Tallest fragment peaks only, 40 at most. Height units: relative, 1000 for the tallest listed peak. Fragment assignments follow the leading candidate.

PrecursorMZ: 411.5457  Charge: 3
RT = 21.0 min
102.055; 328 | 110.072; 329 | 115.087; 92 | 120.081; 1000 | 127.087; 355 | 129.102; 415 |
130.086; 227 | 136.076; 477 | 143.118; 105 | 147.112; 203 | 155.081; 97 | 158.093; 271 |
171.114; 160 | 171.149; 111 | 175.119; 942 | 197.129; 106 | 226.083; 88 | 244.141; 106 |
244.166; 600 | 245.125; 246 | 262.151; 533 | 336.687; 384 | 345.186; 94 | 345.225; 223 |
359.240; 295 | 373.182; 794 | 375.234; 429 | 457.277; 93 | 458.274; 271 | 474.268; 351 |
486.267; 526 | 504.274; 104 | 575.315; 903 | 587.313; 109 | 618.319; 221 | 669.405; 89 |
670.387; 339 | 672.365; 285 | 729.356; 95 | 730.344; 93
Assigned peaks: y1 at 175.12, y2 at 262.15, y3 at 375.23, y4 at 504.27, y5 at 618.32, b2 at 244.14, b3 at 373.18, b4 at 486.27, b6 at 729.36, y1-NH3 at 158.09, y2-NH3 at 245.13, y6-NH3 at 730.34, a3 at 345.19, a4 at 458.27, imm. E at 102.06
ID: RSELENELSR
Conf.: firm
Not ruled out: n/a
Modified residues: none
Molecular formula: C49H85N17O20
Precursor mass error: -0.3 ppm
Share of listed intensity explained: 40%
From protein: Uncharacterized protein (PTTT1_LOCUS34328, A0A8J9X4E2)
Residues: 35-44
Taxon: Phaeodactylum tricornutum
Observed mass: 1231.615 Da

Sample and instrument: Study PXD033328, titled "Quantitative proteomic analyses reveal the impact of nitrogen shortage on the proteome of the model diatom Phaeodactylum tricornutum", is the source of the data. The sample is from Phaeodactylum tricornutum. Sample details: strain: Pt1 CCMP2561; material: cells; time: 7 days. The proteins underwent trypsin digestion. Instrument: Q Exactive HF; fragmentation: HCD.